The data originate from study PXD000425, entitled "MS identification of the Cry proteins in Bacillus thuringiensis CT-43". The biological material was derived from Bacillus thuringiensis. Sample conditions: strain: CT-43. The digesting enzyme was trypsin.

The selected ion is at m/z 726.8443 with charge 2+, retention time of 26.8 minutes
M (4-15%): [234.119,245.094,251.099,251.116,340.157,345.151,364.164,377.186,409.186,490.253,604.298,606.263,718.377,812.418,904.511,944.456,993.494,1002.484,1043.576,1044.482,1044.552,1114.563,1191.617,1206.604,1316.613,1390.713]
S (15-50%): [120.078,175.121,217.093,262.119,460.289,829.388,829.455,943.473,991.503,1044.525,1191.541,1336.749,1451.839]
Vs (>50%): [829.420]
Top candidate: FNFTNPQNISDR
ID confidence: near certain, 99%
Other contenders: n/a
Mods: none; Chemical formula: C63H93N19O21; Mass error: -3.6 ppm; Intensity explained: 42%; Cleavages seen: 7 of 11; Neutral mass: 1451.674 Da; Stretches of unproven order: F1-N2, P6-Q7, I9-D11
Ions assigned: y7 at 829.420 | b2 at 262.119 | immonium F at 120.078 | y9 at 1044.525 | y8 at 943.473 | y1 at 175.121 | y4 at 490.253 | y5 at 604.298 | b5-18 at 606.263 | a2 at 234.119 | b3 at 409.186 | b2-17 at 245.094